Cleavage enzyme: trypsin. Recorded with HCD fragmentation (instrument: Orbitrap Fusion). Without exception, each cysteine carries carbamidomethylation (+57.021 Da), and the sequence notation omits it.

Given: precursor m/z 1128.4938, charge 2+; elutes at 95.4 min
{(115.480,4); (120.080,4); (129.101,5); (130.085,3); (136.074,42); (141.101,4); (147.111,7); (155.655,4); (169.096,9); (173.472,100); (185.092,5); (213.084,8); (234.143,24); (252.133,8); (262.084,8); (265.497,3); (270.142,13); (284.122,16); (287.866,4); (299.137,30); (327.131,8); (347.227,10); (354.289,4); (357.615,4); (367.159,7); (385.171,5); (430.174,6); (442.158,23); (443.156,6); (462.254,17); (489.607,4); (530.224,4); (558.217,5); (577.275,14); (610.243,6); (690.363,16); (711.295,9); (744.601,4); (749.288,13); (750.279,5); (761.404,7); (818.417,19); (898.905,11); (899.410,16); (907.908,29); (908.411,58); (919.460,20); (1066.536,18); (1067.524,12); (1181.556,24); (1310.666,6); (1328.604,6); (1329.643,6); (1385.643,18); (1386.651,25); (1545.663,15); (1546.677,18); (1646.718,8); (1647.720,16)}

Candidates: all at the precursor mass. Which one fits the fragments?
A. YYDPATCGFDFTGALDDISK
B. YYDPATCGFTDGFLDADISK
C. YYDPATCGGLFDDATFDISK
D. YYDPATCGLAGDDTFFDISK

A: YYDPATCGFDFTGALDDISK. Series b and y, matched ions: 19 for A, 14 for B, 12 for C and 12 for D.

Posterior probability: 0.99
Identified fragments: 120.080: immonium F, 129.101: y1-18, 130.085: y1-17, 136.074: immonium Y, 141.101: int. PA-28, 147.111: y1, 169.096: int. PA, 185.092: int. DP-28, 213.084: int. DP, 234.143: y2, 252.133: int. PAT-18, 262.084: int. TC, 270.142: int. PAT, 284.122: int. DPA, 299.137: a2, 327.131: b2, 347.227: y3, 385.171: int. DPAT, 430.174: int. PATC, 442.158: b3, 462.254: y4, 577.275: y5, 610.243: b5, 690.363: y6, 711.295: b6, 761.404: y7, 818.417: y8, 898.905: y17-18^2+, 899.410: y17-17^2+, 907.908: y17^2+, 908.411: y17^2+ iso1, 919.460: y9, 1066.536: y10, 1181.556: y11, 1328.604: y12, 1385.643: y13, 1386.651: y13 iso1, 1545.663: y14, 1546.677: y14 iso1, 1646.718: y15